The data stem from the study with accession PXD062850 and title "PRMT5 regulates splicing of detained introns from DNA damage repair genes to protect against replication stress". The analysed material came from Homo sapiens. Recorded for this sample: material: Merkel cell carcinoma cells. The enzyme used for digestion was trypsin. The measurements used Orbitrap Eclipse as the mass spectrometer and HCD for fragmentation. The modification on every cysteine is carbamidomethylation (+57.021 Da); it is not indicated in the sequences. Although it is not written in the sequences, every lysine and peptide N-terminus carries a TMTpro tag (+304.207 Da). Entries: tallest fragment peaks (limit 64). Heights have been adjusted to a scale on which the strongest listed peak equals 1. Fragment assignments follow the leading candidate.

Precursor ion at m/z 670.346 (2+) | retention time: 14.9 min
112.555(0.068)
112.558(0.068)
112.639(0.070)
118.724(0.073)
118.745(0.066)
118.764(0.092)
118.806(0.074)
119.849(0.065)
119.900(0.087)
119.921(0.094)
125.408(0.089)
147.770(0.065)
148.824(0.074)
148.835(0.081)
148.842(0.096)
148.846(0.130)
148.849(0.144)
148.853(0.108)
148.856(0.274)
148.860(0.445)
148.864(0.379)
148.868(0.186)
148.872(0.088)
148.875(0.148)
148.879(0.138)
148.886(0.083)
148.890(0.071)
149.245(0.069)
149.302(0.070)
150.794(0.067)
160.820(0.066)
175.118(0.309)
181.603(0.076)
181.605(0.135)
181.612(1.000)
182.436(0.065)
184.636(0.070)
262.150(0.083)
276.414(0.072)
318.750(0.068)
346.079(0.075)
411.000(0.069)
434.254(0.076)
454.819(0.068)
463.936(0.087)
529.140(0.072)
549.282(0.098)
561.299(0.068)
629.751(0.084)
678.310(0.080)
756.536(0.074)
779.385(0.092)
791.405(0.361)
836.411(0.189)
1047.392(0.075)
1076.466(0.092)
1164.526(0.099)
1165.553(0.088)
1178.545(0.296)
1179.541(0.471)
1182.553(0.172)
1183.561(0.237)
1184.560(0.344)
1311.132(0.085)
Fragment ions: 175.118 (y1); 561.299 (y5); 791.405 (y7); 434.254 (b1); 549.282 (b2); 779.385 (b4); 836.411 (b5)
Call: EDVMGITDR
Confidence in the match: good, 90%
PTMs: only the fixed ones; Elemental formula: C49[13C]7H95N13[15N]2O20S; Matched intensity: 13%; Cleavages seen: 5 of 8; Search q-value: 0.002; From protein: E3 ubiquitin-protein ligase TRIM4 (TRIM4, Q9C037); Protein positions: 399-407; Precursor neutral mass: 1338.677 Da; Residues whose order the peaks leave open: V3-M4, I6-D8